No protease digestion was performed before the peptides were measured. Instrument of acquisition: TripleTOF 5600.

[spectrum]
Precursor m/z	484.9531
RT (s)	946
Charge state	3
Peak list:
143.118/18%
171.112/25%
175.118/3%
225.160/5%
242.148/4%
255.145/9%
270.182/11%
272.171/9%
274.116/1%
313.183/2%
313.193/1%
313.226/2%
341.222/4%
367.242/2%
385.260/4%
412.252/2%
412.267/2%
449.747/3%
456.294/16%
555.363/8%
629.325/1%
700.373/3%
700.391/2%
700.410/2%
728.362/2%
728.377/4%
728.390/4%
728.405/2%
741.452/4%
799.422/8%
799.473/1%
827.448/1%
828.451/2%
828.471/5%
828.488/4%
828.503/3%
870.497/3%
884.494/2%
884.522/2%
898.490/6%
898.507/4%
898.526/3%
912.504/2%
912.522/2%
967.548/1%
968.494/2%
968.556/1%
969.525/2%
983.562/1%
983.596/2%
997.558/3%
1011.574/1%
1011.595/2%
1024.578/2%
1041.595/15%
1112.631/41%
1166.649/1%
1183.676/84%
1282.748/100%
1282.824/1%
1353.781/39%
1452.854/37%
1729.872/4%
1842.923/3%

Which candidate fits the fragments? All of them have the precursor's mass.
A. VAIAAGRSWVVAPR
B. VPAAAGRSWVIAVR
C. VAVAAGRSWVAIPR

C, i.e. VAVAAGRSWVAIPR. Matched b and y ion counts: 7 for A, 2 for B and 20 for C.

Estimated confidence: very strong, 99%
Peaks accounted for: a2 = 143.118 | b2 = 171.112 | y1 = 175.118 | internal-AVA = 242.148 | y2-NH3 = 255.145 | b3 = 270.182 | y2 = 272.171 | b7 2+ = 313.193 | a4 = 313.226 | b4 = 341.222 | y3 = 385.260 | b5 = 412.252 | b9 2+ = 449.747 | y4 = 456.294 | y5 = 555.363 | y6 = 741.452 | y7 = 828.471 | a9 = 870.497 | b9 = 898.490 | y8-NH3 = 967.548 | y8-NH3 isotope = 968.556 | b10 = 997.558 | y9-NH3 = 1024.578 | y9 = 1041.595 | y10 = 1112.631 | y11-NH3 = 1166.649 | y11 = 1183.676 | y12 = 1282.748 | y13 = 1353.781 | precursor = 1452.854